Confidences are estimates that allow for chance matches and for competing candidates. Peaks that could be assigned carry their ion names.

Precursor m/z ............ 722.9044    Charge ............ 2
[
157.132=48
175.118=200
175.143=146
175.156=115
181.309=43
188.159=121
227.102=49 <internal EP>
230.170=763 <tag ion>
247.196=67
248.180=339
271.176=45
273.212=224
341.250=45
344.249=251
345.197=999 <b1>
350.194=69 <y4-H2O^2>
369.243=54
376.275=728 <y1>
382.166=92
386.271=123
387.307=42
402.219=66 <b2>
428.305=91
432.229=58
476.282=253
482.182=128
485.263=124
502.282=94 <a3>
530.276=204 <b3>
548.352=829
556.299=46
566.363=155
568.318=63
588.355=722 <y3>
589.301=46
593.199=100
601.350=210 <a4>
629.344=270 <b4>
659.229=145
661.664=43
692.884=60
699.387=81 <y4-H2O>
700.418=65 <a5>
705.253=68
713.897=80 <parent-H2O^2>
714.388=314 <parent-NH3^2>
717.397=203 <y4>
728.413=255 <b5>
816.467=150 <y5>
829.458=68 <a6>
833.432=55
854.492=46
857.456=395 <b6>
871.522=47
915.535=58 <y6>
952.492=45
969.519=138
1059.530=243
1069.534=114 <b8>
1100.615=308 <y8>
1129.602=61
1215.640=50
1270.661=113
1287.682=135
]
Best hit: [+229.1629]-N[+0.9840]GQVVEPDK[+229.1629] - 99%
Elemental formula: C57[13C]8H107N13[15N]2O21; Calculated mass: 1443.7975 Da; Share of listed intensity explained: 55%; Bonds covered: 7 of 8; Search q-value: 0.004; Protein: Zinc finger CCCH type containing 7B (Zc3h7b, F8VPP8); Residues: 704-712; Precursor neutral mass: 1443.794 Da; Order not shown by the fragments: P7-D8

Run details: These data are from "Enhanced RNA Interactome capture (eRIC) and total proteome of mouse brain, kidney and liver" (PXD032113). The sample originates from Mus musculus. Conditions of this sample: strain: C57BL/6J; genotype: wild type. Enzyme: trypsin. Instrument = Orbitrap Fusion Lumos.